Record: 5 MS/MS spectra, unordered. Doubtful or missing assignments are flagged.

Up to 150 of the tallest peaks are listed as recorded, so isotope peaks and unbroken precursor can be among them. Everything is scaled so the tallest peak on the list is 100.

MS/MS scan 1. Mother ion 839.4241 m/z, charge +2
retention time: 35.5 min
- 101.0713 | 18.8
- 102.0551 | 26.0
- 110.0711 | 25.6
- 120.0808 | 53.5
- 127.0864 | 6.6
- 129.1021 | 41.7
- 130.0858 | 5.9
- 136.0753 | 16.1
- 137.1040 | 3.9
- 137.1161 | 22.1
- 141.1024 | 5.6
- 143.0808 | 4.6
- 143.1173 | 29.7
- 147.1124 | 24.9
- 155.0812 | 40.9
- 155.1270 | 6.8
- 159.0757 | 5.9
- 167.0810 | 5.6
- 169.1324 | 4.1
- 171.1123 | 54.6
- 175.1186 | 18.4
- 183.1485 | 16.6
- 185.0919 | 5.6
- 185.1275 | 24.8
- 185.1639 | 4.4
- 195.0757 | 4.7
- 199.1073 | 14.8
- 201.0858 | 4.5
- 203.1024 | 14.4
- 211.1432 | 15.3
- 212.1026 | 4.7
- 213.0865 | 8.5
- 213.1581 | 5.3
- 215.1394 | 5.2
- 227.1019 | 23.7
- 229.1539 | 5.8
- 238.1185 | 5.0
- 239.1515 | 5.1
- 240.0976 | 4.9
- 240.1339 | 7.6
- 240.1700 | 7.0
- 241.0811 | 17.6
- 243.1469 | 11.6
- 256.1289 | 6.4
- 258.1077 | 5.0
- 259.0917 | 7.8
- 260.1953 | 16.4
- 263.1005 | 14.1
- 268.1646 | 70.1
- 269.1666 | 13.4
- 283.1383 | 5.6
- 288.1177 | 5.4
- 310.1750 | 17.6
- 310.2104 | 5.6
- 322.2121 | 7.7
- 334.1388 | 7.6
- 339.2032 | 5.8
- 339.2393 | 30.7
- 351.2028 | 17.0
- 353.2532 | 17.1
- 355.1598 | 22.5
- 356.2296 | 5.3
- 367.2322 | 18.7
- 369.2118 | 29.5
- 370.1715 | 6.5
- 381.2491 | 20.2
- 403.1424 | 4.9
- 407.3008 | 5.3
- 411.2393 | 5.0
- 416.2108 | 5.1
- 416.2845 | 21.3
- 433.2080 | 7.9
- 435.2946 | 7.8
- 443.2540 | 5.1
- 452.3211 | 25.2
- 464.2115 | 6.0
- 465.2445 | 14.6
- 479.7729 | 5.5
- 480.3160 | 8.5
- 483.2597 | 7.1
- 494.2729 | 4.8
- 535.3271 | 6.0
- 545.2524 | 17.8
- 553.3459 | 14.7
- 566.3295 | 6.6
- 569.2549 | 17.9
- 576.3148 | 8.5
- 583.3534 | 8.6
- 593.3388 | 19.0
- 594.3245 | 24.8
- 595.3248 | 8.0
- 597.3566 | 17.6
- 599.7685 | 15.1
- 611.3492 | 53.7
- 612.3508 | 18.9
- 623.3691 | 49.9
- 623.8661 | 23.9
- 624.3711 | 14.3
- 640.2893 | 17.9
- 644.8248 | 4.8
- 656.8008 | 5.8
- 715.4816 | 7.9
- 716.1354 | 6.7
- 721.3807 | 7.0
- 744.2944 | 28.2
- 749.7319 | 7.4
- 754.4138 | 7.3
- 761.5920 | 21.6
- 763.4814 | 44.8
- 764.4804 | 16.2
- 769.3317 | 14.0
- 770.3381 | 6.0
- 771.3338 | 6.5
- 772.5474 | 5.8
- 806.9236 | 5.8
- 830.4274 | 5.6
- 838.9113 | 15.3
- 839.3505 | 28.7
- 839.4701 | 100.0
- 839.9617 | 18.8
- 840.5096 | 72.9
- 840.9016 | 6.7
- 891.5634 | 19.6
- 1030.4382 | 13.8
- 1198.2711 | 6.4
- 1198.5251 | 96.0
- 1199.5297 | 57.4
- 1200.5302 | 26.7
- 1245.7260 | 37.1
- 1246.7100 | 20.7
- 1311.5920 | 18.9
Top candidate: GPLVLPAGGGAQDESGSR(+10) - 75% / something unlisted - 25%
Annotated peaks: 101.07 imm Q, 102.06 imm E, 127.09 a2, 155.08 b2, 185.13 y1, 240.17 a3, 268.16 b3, 269.17 b3 M+1, 283.14 int(PAGG), 310.21 int(PLV), 339.20 int(LPAG), 339.24 a4, 367.23 b4, 381.25 int(VLPA), 416.21 y4, 452.32 a5, 480.32 b5, 545.25 y5, 599.77 y13++, 1030.44 y11, 1198.53 y13, 1199.53 y13 M+1, 1200.53 y13 M+2

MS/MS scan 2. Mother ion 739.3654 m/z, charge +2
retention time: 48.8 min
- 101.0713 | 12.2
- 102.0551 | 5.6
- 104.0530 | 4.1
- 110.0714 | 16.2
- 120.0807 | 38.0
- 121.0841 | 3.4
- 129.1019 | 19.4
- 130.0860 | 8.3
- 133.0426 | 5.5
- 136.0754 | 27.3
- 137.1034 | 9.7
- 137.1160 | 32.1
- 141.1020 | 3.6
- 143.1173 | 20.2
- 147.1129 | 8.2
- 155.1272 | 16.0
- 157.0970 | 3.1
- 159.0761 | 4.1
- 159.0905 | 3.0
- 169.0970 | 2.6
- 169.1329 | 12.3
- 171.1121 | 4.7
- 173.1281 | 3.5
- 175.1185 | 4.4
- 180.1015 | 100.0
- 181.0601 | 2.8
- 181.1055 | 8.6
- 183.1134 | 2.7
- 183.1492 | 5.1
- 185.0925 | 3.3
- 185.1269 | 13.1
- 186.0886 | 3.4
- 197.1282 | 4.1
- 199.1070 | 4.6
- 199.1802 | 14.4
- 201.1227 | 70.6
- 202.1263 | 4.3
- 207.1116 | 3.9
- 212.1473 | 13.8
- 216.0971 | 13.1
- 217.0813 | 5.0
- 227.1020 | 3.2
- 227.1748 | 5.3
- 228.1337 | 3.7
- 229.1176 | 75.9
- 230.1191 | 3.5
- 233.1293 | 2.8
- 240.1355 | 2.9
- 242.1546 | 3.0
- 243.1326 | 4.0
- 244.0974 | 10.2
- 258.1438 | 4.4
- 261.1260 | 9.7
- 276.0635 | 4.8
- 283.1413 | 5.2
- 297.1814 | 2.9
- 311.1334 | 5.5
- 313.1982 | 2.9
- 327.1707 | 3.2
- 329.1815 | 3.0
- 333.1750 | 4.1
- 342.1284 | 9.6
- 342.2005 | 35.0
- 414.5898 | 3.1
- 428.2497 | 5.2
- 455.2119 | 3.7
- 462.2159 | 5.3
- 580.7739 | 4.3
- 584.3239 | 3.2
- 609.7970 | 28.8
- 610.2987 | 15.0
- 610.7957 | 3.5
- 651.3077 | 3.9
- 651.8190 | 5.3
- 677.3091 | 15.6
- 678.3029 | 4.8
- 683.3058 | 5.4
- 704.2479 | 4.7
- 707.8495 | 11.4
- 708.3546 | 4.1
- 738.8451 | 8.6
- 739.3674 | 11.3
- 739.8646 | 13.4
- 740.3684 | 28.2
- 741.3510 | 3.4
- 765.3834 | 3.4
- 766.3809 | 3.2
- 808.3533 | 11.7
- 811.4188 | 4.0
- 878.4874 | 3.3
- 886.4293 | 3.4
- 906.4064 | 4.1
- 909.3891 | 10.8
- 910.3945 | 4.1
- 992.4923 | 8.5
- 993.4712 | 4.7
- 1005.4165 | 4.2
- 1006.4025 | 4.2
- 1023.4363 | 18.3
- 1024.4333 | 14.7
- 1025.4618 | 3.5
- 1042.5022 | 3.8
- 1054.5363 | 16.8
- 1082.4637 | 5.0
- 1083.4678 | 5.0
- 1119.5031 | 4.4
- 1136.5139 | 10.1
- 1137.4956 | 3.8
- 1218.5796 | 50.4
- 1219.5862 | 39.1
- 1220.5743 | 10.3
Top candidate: DLLLNTMSQEE(cam)K - 50% / DLLLNTMSQE(cam)EK - 25% / something unlisted - 25%
Annotated peaks (best match): 101.07 imm Q, 102.06 imm E, 104.05 imm M, 129.10 y1-H2O, 130.09 y1-NH3, 147.11 y1, 201.12 a2, 202.13 a2 M+1, 229.12 b2, 230.12 b2 M+1, 329.18 int(LNT), 333.18 y2, 342.20 b3, 462.22 y3, 677.31 y5, 808.35 y6, 909.39 y7, 910.39 y7 M+1, 1005.42 y8-H2O, 1006.40 y8-NH3, 1023.44 y8, 1024.43 y8 M+1, 1119.50 y9-NH3, 1136.51 y9

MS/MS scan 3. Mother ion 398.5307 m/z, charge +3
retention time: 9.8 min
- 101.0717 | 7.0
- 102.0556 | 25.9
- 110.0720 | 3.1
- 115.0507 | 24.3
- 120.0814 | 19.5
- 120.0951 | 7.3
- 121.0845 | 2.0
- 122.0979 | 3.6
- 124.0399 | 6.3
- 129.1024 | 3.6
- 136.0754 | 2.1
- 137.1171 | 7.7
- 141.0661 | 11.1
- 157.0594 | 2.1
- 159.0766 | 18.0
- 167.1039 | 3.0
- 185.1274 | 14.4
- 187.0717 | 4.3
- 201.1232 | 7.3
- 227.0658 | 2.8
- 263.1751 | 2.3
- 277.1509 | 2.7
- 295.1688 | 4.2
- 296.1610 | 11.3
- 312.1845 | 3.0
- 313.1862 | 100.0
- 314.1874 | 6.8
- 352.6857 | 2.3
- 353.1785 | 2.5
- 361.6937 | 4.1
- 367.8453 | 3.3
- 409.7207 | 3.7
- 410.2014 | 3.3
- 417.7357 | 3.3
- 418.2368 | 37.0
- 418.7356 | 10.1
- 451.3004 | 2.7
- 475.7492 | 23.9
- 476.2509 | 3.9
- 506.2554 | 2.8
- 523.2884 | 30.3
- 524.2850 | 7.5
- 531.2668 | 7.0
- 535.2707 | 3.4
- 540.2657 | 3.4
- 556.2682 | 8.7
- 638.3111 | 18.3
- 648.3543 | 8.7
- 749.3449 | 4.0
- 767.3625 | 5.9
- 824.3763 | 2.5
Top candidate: GGEDLR(+10)QDQR(+10) - 99%
Annotated peaks: 101.07 imm Q, 102.06 imm E, 115.05 b2, 159.08 int(GE-CO), 185.13 y1, 187.07 int(GE), 296.16 y2-NH3, 313.19 y2, 314.19 y2 M+1, 352.69 y5-H2O++, 353.18 y5-NH3++, 361.69 y5++, 409.72 y6-NH3++, 410.20 y3-H2O, 418.24 y6++, 418.74 y6++ M+1, 475.75 y7++, 476.25 y7++ M+1, 523.29 int(DLR(+10)Q), 531.27 y8-H2O++, 540.27 y8++, 556.27 y4, 638.31 b6, 749.34 b7-NH3

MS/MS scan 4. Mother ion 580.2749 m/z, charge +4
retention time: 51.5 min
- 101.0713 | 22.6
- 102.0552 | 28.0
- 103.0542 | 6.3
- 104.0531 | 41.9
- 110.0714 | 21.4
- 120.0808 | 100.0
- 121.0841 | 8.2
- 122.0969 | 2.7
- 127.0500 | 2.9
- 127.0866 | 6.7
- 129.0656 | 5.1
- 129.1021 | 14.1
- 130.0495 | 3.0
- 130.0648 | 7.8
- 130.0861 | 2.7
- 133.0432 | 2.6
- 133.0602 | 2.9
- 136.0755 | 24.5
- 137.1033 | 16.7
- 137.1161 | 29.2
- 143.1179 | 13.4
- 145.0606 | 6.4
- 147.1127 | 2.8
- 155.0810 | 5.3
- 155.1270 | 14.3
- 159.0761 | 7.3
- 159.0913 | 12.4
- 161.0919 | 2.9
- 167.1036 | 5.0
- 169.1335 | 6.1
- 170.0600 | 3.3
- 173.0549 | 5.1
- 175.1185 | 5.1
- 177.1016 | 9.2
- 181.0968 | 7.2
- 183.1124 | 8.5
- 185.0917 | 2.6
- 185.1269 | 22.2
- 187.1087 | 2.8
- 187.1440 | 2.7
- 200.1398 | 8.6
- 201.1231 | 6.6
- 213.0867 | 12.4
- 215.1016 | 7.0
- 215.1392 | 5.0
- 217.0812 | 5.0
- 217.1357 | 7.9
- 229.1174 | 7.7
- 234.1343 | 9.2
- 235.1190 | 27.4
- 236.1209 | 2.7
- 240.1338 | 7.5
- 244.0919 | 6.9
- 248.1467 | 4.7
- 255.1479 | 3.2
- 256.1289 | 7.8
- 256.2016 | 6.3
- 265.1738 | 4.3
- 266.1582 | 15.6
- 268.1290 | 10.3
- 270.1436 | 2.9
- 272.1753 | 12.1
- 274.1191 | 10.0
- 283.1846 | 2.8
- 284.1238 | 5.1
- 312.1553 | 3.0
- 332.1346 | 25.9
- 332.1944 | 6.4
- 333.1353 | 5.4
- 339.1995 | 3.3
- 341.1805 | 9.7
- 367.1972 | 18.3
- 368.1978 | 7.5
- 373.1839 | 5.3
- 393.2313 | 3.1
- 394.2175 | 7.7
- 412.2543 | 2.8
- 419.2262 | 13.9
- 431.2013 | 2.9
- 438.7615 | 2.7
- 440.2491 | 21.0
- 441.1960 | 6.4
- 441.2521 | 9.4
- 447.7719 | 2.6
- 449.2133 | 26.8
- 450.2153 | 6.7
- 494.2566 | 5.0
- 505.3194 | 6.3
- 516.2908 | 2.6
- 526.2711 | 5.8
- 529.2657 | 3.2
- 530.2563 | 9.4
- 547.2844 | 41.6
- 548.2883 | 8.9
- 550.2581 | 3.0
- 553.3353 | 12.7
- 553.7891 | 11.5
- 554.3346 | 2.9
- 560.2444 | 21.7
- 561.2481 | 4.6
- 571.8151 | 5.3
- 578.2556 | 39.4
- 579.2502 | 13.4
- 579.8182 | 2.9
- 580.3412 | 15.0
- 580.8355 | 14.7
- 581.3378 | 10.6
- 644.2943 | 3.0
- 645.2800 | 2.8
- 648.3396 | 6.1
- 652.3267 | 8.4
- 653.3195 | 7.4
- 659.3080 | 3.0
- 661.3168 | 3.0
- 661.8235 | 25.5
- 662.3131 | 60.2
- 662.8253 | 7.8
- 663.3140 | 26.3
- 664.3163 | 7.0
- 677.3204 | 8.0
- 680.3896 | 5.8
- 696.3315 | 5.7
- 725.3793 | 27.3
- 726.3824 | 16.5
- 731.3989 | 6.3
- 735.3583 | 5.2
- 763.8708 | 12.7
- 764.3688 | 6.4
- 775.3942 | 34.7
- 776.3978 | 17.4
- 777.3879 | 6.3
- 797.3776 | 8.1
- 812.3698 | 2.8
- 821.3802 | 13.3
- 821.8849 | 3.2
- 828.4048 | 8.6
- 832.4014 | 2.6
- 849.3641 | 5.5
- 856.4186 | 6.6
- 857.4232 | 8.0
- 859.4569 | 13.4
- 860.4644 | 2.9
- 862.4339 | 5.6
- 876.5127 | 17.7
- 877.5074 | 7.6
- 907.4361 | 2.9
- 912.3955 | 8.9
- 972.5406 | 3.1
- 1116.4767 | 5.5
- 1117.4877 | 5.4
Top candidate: HPDVEVDGFSELR(+10)WDDQQK(+8) - 99%
Annotated peaks: 101.07 imm Q, 102.06 imm E, 110.07 imm H, 120.08 imm F, 121.08 imm F M+1, 137.12 y1-H2O, 155.13 y1, 159.09 imm W, 235.12 b2, 236.12 b2 M+1, 265.17 y2-H2O, 266.16 y2-NH3, 283.18 y2, 312.16 int(PDV), 332.13 b3-H2O, 333.14 b3-H2O M+1, 393.23 y3-H2O, 394.22 y3-NH3, 431.20 b4-H2O, 441.20 int(PDVE), 449.21 b4, 450.22 b4 M+1, 526.27 y4, 550.26 a5, 553.79 y8++, 560.24 b5-H2O, 561.25 b5-H2O M+1, 578.26 b5, 653.32 y10-NH3++, 659.31 b6-H2O, 661.82 y10++, 677.32 b6, 735.36 y11++, 763.87 y12++, 764.37 y12++ M+1, 812.37 y13-H2O++, 821.38 y13++, 821.88 y13++ M+1, 849.36 b8

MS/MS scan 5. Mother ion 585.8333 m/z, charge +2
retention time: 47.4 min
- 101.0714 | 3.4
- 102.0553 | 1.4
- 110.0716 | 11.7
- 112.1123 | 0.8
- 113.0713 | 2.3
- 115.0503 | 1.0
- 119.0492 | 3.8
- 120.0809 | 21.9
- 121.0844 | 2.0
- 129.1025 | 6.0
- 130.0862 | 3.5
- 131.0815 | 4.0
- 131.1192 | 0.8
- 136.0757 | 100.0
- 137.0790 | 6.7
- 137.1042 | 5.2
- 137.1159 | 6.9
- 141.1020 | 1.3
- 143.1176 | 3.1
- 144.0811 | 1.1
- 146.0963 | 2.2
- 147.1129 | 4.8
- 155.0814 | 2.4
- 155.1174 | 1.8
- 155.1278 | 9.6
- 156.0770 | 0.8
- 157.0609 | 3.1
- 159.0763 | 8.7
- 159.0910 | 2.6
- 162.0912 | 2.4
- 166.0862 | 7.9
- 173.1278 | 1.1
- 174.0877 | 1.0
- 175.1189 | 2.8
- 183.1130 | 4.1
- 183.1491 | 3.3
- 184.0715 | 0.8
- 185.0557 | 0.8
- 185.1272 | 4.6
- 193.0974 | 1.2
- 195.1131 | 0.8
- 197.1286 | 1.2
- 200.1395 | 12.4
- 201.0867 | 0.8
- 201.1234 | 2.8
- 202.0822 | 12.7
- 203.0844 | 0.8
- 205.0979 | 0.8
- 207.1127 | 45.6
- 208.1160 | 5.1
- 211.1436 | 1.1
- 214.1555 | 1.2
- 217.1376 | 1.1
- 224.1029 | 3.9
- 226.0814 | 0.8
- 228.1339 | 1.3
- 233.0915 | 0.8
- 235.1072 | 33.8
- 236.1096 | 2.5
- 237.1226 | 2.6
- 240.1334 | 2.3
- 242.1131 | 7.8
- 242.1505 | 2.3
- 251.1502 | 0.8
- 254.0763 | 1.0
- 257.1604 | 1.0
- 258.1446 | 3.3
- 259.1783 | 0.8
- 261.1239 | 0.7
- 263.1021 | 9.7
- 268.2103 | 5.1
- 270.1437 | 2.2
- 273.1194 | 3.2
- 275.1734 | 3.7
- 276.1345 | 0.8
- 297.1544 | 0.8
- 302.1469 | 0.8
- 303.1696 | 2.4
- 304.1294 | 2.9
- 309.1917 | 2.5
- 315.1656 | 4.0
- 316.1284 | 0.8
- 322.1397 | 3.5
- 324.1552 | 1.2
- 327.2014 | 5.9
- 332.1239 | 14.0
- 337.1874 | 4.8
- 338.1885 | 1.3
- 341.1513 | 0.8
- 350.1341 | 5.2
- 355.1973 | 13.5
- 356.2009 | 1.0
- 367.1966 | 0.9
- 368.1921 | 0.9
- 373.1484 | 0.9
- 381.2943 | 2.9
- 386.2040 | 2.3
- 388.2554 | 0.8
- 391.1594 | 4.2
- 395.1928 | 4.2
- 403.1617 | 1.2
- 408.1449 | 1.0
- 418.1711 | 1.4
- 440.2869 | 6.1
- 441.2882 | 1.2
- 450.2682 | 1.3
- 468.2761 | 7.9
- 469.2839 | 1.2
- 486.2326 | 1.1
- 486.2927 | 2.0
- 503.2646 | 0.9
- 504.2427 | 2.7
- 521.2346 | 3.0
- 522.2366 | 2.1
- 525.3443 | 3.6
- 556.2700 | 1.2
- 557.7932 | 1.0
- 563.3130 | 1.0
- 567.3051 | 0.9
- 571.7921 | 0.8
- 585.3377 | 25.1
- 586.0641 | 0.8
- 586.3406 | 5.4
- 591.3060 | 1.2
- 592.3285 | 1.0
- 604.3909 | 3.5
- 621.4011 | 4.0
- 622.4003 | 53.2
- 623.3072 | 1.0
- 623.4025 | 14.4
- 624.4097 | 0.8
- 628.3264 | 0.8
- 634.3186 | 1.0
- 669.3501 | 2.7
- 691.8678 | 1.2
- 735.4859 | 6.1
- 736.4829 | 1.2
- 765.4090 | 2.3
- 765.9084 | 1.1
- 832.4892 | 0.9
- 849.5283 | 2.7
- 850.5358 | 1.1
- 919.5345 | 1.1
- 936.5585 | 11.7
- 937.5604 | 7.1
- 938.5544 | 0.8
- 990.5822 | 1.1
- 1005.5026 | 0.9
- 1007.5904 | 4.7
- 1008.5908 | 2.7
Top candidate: YASNLPGSLLK(+8) - 99%
Annotated peaks: 131.08 int(AS-CO), 136.08 imm Y, 137.08 imm Y M+1, 137.12 y1-H2O, 155.08 int(PG), 155.13 y1, 159.08 int(AS), 173.13 int(SL-CO), 174.09 int(SN-CO), 183.11 int(SL-H2O), 183.15 int(LP-CO), 184.07 int(SN-H2O), 200.14 int(NL-CO), 201.12 int(SL), 202.08 int(SN), 203.08 int(SN) M+1, 207.11 a2, 208.12 a2 M+1, 211.14 int(LP), 224.10 int(PGS-H2O), 228.13 int(NL), 235.11 b2, 236.11 b2 M+1, 240.13 int(GSL-H2O), 242.11 int(PGS), 258.14 int(GSL), 268.21 y2, 273.12 int(ASN), 297.15 int(SNL-H2O), 304.13 b3-H2O, 315.17 int(SNL), 322.14 b3, 355.20 int(LPGS), 356.20 int(LPGS) M+1, 381.29 y3, 386.20 int(ASNL), 418.17 b4-H2O, 525.34 y5, 604.39 y6-H2O, 622.40 y6, 623.40 y6 M+1, 624.41 y6 M+2, 735.49 y7, 736.48 y7 M+1, 849.53 y8, 850.54 y8 M+1, 919.53 y9-NH3, 936.56 y9, 937.56 y9 M+1, 1007.59 y10, 1008.59 y10 M+1

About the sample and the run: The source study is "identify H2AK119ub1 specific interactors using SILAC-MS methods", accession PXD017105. Sample from Homo sapiens. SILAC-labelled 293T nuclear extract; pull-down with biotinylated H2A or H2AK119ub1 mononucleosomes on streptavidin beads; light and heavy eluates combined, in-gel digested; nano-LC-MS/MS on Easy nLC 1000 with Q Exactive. Experimental condition: strain: HEK293T; material: nuclear extract pull-down; extract: mononucleosome pull-down, in-gel digest; bait: H2AK119ub1 mononucleosome and unmodified H2A mononucleosome mixed. Protein digestion was performed with trypsin. MS/MS on Q Exactive, fragmentation by HCD.